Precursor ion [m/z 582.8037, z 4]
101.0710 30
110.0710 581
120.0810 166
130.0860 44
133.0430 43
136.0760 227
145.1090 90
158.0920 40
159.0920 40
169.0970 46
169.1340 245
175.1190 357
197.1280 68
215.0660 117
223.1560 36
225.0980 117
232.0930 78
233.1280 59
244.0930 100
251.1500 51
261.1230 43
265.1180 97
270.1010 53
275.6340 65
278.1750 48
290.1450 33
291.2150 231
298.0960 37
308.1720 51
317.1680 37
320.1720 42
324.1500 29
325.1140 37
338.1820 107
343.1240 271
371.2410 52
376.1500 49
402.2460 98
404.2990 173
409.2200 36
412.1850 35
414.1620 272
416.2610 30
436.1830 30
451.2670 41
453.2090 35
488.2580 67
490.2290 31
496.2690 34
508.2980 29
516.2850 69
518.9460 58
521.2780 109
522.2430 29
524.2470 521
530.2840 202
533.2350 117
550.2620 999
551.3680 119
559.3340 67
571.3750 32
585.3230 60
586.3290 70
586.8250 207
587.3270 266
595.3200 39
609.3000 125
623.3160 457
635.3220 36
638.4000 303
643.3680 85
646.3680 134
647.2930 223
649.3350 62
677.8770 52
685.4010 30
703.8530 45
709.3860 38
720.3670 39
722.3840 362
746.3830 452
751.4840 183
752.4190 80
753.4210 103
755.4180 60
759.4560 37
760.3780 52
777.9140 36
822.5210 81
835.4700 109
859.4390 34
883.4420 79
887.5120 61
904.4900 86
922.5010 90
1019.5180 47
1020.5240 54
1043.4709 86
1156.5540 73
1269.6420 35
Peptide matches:
#1 [iTRAQ4plex]-YTDVVLSHLLC[Carbamidomethyl]HPVPYDR (prob. 99%)
Calculated monoisotopic mass: 2327.1854 Da
Precursor error: +0.1 ppm
Share of listed intensity explained: 61%
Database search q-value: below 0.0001
From protein: Maestro heat-like repeat family member 8 (Mroh8, E9PYI4)
Location: 541-558
Taxon: Mus musculus
Observed mass: 2327.186 Da
Order taken from the database: none
Matched peaks: 110.0710 = H immonium, 133.0430 = C(cam) immonium, 136.0760 = Y immonium, 145.1090 = tag ion, 158.0920 = y_1-NH3, 169.1340 = int. PV-CO, 175.1190 = y_1, 197.1280 = int. PV, 223.1560 = int. HL-CO, 225.0980 = int. SH, 233.1280 = int. PY-CO, 251.1500 = int. HL, 261.1230 = int. PY, 270.1010 = int. C[Carbamidomethyl]H-CO, 275.6340 = y_4++, 290.1450 = y_2, 298.0960 = int. C[Carbamidomethyl]H, 308.1720 = b_1, 320.1720 = int. LSH-H2O, 338.1820 = int. LSH, 376.1500 = int. PYD, 409.2200 = b_2, 436.1830 = y_3-NH3, 451.2670 = int. LSHL, 453.2090 = y_3, 521.2780 = b_8-H2O++, 522.2430 = y_8++, 524.2470 = b_3, 530.2840 = b_8++, 533.2350 = y_4-NH3, 550.2620 = y_4, 586.8250 = b_9++, 587.3270 = b_9++ 13C, 595.3200 = a_4, 623.3160 = b_4, 635.3220 = y_10++, 643.3680 = b_10++, 649.3350 = y_5, 703.8530 = y_11++, 722.3840 = b_5, 746.3830 = y_6, 835.4700 = b_6, 883.4420 = y_7, 904.4900 = b_7-H2O, 922.5010 = b_7, 1043.4709 = y_8, 1156.5540 = y_9, 1269.6420 = y_10

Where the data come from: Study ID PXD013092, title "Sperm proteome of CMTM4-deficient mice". The biological source of the sample is Mus musculus. Conditions of this sample: material: sperm; itraq mix: Cmtm4 knockout and wild type. Proteins were proteolysed with trypsin. The measurements were made on Q Exactive.